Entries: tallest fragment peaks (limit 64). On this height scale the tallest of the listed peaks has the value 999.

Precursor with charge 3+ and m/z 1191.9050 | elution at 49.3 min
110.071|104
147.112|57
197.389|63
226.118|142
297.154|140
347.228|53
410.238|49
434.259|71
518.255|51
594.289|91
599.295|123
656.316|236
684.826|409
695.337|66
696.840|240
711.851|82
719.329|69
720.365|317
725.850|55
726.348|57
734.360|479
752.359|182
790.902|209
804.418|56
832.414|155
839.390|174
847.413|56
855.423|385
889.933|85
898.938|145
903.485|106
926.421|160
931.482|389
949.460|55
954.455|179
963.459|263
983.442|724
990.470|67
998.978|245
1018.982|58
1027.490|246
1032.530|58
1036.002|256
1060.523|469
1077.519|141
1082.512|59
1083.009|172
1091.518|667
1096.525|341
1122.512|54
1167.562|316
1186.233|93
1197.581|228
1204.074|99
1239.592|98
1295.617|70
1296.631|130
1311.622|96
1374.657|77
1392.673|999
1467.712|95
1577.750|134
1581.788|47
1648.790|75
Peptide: MRVMSNLVEHNGVLESEAGQPQALGSSGTC[Carbamidomethyl]SSLK
Estimated confidence: 99%
Formula: C146H245N45O53S3 | Calculated mass: 3572.7022 Da | Explained intensity: 90% | Cleavages seen: 28 of 33 | Precursor neutral mass: 3572.693 Da | Stretches of unproven order: M1-M4, S5-N6, S32-L33
Assignments:
y(1) 147.112
y(3) 347.228
y(4) 434.259
y(5) 594.289
y(6) 695.337
y(7) 752.359
y(8) 839.390
y(9) 926.421
y(10) 983.442
y(11) 1096.525
y(12) 1167.562
y(13) 1295.617
y(14) 1392.673
y(14)(2+) 696.840
y(16) 1577.750
y(17) 1648.790
b(4) 518.255
b(6) 719.329
b(7) 832.414
b(8) 931.482
b(9) 1060.523
b(10) 1197.581
b(10)(2+) 599.295
b(11) 1311.622
b(11)(2+) 656.316
b(12)(2+) 684.826
b(13) 1467.712
b(13)(2+) 734.360
b(14)(2+) 790.902
b(15)(2+) 855.423
b(16)(2+) 898.938
b(17)(2+) 963.459
b(18)(2+) 998.978
b(19)(2+) 1027.490
b(20)(2+) 1091.518
b(22)(2+) 1204.074
b(23)(2+) 1239.592
y(14)-H2O 1374.657
b(13)-NH3(2+) 725.850
b(16)-H2O(2+) 889.933
b(17)-H2O(2+) 954.455
b(18)-NH3(2+) 990.470
b(19)-NH3(2+) 1018.982
b(20)-H2O(2+) 1082.512
b(20)-NH3(2+) 1083.009
a(7) 804.418
a(8) 903.485
a(9) 1032.530
prec-NH3(3+) 1186.233
internal QP 226.118
internal PQA 297.154
internal PQAL 410.238
imm. H 110.071
b(13)-NH3(2+) iso1 726.348

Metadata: Material from Homo sapiens was analysed. Experimental condition: strain: HEK293; material: cells; extract: total proteome; method: SILAC labelling; fraction: 11. The proteins underwent trypsin digestion. Fragmented using HCD.